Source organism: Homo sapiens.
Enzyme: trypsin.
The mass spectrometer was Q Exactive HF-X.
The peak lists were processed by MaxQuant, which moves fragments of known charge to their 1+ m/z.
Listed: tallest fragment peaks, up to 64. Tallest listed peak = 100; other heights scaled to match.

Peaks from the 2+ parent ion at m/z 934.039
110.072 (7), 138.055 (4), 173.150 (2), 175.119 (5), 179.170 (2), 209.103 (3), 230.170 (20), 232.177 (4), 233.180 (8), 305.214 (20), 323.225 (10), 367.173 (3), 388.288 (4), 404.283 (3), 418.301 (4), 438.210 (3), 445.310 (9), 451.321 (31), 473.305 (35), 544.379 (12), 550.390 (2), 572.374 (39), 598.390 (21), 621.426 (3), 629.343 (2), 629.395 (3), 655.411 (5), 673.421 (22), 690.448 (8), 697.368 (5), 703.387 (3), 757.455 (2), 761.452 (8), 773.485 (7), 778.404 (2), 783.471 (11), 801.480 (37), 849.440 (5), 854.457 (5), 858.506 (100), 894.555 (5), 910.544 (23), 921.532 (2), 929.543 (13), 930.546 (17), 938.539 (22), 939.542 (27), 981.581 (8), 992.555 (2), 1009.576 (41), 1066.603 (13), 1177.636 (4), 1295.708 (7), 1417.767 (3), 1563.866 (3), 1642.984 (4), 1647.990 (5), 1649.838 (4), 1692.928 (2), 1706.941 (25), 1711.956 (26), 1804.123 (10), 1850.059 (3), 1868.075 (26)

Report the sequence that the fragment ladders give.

From precursor m/z 934.039 and charge 2+, the neutral mass comes to 1866.063 Da.

The y-ion series, read from the C-terminus, with a start of 19.018 (water plus a proton):
y1 451.321: +432.303 = K(+304.21)
y2 598.390: +147.069 = F
y3 761.452: +163.062 = Y
y4 858.506: +97.054 = P
y5 929.543: +71.037 = A
y6 1066.603: +137.060 = H
y8 1295.708: +229.105 = possibly Q + T
The whole peptide (MH+) lies 571.36 above the last y ion, matching an unread stretch

Here is the b series, read from the N-terminus and starting from a proton (1.007):
b2 473.305: +472.298 = possibly A + P, after taking off the terminal +304.21
b3 572.374: +99.069 = V
b4 673.421: +101.047 = T
b5 801.480: +128.059 = Q
b6 938.539: +137.059 = H
b7 1009.576: +71.037 = A

What the steps support is <472.298>VTQHAPYFK[TMTpro]; they leave the rest open.

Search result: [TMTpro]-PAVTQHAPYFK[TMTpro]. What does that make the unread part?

472.298: [TMTpro]-PA, 472.297 by calculation
The whole peptide comes to 1866.065 Da, against 1866.063 measured.

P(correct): 99%
Fragment assignments: {"imm H": 110.072, "HA internal": 209.103, "intact tag": 305.214, "TQH internal": 367.173, "TQHA internal": 438.210, "a2": 445.310, "y1": 451.321, "b2": 473.305, "a3": 544.379, "b3": 572.374, "y2": 598.390, "b4-H2O": 655.411, "b4": 673.421, "y3": 761.452, "a5": 773.485, "b5-H2O": 783.471, "b5": 801.480, "y4": 858.506, "a6": 910.544, "y5": 929.543, "b6": 938.539, "a7": 981.581, "b7-NH3": 992.555, "b7": 1009.576, "y6": 1066.603, "y7-NH3": 1177.636, "y8": 1295.708}